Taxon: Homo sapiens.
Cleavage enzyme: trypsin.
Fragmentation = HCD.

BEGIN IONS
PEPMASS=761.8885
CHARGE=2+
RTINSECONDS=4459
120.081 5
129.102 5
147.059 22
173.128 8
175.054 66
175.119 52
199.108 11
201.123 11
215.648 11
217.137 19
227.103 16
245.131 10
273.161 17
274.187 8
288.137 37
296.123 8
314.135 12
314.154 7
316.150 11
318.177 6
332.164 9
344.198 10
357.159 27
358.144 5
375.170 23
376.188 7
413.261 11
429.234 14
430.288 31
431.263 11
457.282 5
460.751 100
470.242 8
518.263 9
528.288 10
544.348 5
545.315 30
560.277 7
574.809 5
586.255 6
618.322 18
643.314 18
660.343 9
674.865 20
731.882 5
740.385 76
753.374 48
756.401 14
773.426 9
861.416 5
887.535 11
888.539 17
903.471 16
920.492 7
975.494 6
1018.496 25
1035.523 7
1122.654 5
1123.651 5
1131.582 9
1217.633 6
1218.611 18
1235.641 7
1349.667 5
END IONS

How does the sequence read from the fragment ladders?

Charge 2+ and m/z 761.8885 put the neutral mass of the precursor at 1521.762 Da.

y ladder, read from the C-terminal end, beginning with water plus a proton (19.018):
y1 175.119: +156.101 = R
y3 430.288: +255.169 = a gap, perhaps R + V
y4 545.315: +115.027 = D
y5 660.343: +115.028 = D
y6 773.426: +113.083 = L/I
y7 920.492: +147.066 = F
y8 1035.523: +115.031 = D
y10 1235.641: +200.118 = a gap, perhaps L/I + S, or T + V
Last y ion to whole peptide (MH+): 287.13 = a gap, perhaps M + R, or T + W

Here is the b series, read from the N-terminus and starting from a proton (1.007):
b? 175.054: +174.047 = a gap consistent with S + S
b? 288.137: +113.083 = L/I
b? 375.170: +87.033 = S

Joining the ladders at b 375.170 and y 1035.523: 113.08 = L/I

These singly charged ions give only part of the sequence: [174.047]LSLDFLDD[255.169]R. Each L may be isoleucine.

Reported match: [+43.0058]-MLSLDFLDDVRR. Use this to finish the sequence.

174.047 Da is [+43.0058]-M, whose residues add up to 174.046.
255.169 Da is VR, whose residues add up to 255.170.
Peptide mass: 1521.761 Da (calculated).

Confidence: confident
Fragment ions:
m/z 460.751: y7 2+
m/z 175.054: b1
m/z 175.119: y1
m/z 753.374: precursor-NH3 2+
m/z 288.137: b2
m/z 430.288: y3
m/z 545.315: y4
m/z 357.159: b3-H2O
m/z 1018.496: y8-NH3
m/z 375.170: b3
m/z 147.059: a1
m/z 674.865: y11 2+
m/z 1218.611: y10-NH3
m/z 618.322: y10 2+
m/z 643.314: y5-NH3
m/z 903.471: y7-NH3
m/z 756.401: y6-NH3
m/z 429.234: int(LSLD)
m/z 413.261: y3-NH3
m/z 201.123: int(LS)
m/z 316.150: int(SLD)
m/z 528.288: y4-NH3
m/z 660.343: y5
m/z 518.263: y8 2+
m/z 1131.582: y9-NH3
m/z 773.426: y6
m/z 470.242: b4-H2O
m/z 173.128: int(LS-CO)
m/z 1035.523: y8
m/z 1235.641: y10
m/z 920.492: y7
m/z 376.188: int(LDF)
m/z 1217.633: y10-H2O
m/z 120.081: imm(F)
m/z 574.809: y9 2+